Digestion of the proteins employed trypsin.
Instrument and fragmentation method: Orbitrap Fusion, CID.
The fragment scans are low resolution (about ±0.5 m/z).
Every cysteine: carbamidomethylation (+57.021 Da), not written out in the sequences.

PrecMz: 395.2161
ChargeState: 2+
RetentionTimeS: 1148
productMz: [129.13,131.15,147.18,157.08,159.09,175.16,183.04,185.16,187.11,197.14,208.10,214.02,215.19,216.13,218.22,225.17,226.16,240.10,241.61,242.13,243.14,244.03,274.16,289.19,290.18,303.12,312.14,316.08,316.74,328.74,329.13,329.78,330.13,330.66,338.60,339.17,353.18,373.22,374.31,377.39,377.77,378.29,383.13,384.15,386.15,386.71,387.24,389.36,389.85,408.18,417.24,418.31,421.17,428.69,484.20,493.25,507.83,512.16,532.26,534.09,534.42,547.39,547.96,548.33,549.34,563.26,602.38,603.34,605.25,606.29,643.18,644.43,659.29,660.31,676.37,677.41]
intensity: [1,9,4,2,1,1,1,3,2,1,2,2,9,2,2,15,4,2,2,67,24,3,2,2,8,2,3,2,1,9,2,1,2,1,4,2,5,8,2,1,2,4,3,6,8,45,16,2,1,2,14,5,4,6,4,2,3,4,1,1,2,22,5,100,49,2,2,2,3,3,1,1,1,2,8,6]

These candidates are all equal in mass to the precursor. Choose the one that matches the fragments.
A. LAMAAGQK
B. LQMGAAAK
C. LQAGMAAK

(B)
Totals of matched b and y ions: 9 for A, 11 for B and 9 for C.

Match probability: 95%
Peak annotations: 548.33 (y(6)), 242.13 (b(2)), 225.17 (b(2)-NH3), 417.24 (y(5)), 373.22 (b(3)), 676.37 (y(7)), 418.31 (y(5) 13C), 147.18 (y(1)), 484.20 (b(5)-NH3), 289.19 (y(3)), 218.22 (y(2)), 374.31 (b(3) 13C)